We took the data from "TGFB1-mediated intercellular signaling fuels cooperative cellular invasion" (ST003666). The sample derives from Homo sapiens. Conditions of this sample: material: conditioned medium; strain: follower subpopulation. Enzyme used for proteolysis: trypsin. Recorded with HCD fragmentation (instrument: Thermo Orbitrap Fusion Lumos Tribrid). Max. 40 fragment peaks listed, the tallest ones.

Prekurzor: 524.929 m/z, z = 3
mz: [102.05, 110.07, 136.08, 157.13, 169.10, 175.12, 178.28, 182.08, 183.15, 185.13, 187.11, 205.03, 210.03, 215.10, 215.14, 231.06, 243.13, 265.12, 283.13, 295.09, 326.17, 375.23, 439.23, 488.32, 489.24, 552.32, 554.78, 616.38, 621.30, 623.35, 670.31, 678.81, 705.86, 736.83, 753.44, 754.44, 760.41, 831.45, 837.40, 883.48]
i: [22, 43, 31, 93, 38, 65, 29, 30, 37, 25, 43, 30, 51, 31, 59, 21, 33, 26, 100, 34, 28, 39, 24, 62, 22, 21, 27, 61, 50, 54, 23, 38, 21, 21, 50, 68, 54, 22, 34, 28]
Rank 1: ALEAENNAHAIYTR
Probability correct: 0.99
Elemental formula: C67H105N21O23 | Cleavages seen: 7 of 13 | Species: Homo sapiens | Precursor neutral mass: 1571.765 Da | Order not fixed by the main ion series: A1-L2, E3-N7, Y12-T13
Labelled peaks: 102.05: imm E, 110.07: imm H, 136.08: imm Y, 157.13: a2, 175.12: y1, 185.13: b2, 439.23: y3, 552.32: y4, 621.30: y11-H2O 2+, 623.35: y5, 760.41: y6, 831.45: y7